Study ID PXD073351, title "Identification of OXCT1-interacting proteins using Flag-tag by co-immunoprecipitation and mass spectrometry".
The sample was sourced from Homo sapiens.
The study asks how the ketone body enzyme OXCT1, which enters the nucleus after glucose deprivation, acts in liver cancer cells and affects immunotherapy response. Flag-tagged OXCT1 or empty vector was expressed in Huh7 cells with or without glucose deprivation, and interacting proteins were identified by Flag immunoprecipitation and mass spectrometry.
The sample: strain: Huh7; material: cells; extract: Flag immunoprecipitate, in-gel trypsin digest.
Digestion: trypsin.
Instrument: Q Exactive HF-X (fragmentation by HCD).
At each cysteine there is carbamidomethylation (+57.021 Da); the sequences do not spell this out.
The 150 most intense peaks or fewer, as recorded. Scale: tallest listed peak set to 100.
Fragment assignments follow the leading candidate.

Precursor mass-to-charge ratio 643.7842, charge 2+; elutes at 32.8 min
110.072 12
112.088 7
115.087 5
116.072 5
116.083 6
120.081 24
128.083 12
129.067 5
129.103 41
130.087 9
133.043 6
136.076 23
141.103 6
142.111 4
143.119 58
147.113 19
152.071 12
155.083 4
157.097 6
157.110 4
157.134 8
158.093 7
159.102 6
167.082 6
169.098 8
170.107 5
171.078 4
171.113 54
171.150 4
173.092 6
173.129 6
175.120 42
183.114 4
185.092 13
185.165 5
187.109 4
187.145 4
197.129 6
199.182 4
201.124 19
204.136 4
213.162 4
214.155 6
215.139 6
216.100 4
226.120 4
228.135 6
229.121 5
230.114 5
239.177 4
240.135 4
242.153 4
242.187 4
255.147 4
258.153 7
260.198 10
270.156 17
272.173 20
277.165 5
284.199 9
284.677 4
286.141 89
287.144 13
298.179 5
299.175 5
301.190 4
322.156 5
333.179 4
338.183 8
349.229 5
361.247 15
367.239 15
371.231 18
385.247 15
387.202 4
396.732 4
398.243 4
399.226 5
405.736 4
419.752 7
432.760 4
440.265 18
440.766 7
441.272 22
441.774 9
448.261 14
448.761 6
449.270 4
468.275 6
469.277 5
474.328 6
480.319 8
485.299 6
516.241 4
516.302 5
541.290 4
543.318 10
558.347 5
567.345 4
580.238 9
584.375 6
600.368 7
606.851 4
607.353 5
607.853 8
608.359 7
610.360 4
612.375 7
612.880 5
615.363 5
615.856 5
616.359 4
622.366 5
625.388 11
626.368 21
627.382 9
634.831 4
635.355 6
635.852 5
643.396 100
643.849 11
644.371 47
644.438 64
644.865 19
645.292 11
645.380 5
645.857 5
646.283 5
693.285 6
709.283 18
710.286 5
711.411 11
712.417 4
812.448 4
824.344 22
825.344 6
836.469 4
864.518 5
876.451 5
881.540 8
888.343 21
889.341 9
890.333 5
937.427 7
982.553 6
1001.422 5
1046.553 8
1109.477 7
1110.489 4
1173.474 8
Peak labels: 175.120 (y1 +R); 888.343 (y6); 1001.422 (y7 +L); 1173.474 (y9 +GD); 171.113 (b2 +LG); 286.141 (b3 +D); 399.226 (b4 +L); 157.110 (y1-H2O); 158.093 (y1-NH3); 143.119 (a2); 371.231 (a4); 112.088 (immonium R-NH3); 136.076 (immonium Y); 287.144 (b3 isotope); 889.341 (y6 isotope)
Leading candidate: LGDLYEEEM[Dioxidation]R
Reliability: 70%
Also possible: something unlisted [30%]
Precursor neutral mass: 1285.554 Da